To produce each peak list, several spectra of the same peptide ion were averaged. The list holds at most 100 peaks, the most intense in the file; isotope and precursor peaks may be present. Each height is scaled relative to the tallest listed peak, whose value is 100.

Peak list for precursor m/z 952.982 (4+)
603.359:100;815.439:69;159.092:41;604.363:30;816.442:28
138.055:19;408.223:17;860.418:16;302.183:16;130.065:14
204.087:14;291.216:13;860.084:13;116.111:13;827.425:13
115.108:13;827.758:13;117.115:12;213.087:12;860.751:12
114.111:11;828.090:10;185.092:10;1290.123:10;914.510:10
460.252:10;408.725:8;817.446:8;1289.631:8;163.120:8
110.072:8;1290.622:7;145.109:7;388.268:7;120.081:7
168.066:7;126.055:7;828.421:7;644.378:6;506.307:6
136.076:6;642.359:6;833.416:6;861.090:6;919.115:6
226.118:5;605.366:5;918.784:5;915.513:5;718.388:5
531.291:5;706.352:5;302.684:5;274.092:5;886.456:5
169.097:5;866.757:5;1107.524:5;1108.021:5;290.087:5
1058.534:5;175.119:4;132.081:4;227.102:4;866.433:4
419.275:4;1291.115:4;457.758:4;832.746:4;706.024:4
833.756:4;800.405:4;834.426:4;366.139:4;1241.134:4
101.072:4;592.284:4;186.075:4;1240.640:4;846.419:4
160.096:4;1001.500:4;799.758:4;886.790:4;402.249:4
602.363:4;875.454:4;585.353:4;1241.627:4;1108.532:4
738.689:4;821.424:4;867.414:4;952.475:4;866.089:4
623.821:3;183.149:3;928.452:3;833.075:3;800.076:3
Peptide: (+144.10)-VTDS(+79.97)GSSEEK(+144.10)LYSLHPDPIATWLVPDPSQK(+144.10)
Estimated confidence: 0.30
Also possible: (+144.10)-VTDSGS(+79.97)SEEK(+144.10)LYSLHPDPIATWLVPDPSQK(+144.10) (0.25); (+144.10)-VTDSGSS(+79.97)EEK(+144.10)LYSLHPDPIATWLVPDPSQK(+144.10) (0.25); (+144.10)-VTDSGSSEEK(+144.10)LYS(+79.97)LHPDPIATWLVPDPSQK(+144.10) (0.20)
Too few site-determining ions to place the modification firmly.
Peak annotations (top candidate): 291.216 = y1+, 419.275 = y2+, 506.307 = y3+, 603.359 = y4+, 302.183 = y4++, 718.388 = y5+, 815.439 = y6+, 408.223 = y6++, 914.510 = y7+, 457.758 = y7++, 460.252 = b3+, 1107.524 = b17++, 738.689 = b17+++, 866.089 = b21+++, 402.249 = y2-NH3+, 585.353 = y4-H2O+, 827.425 = b13-H3PO4++, 867.414 = b13-H2O++, 1058.534 = b17-H3PO4++, 1289.631 = b21-H2O++, 185.092 = internal-PS, 213.087 = internal-PD, 531.291 = internal-EEK(+144.10), 644.378 = internal-EEK(+144.10)L, 101.072 = Imm-Q, 110.072 = Imm-H, 136.076 = Imm-Y, 159.092 = Imm-W, 145.109 = cleaved tag, 114.111 = reporter ion, 115.108 = reporter ion, 116.111 = reporter ion, 117.115 = reporter ion, 160.096 = Imm-W 13C, 302.684 = y4++ 13C, 408.725 = y6++ 13C, 604.363 = y4+ 13C, 605.366 = y4+ 13C2, 816.442 = y6+ 13C, 817.446 = y6+ 13C2, 866.433 = b21+++ 13C, 866.757 = b21+++ 13C2, 915.513 = y7+ 13C, 1108.021 = b17++ 13C, 1108.532 = b17++ 13C2, 1290.123 = b21-H2O++ 13C, 1290.622 = b21-H2O++ 13C2, 1291.115 = b21-H2O++ 13C3

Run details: The sample originates from Mus musculus. Fragmentation method: HCD.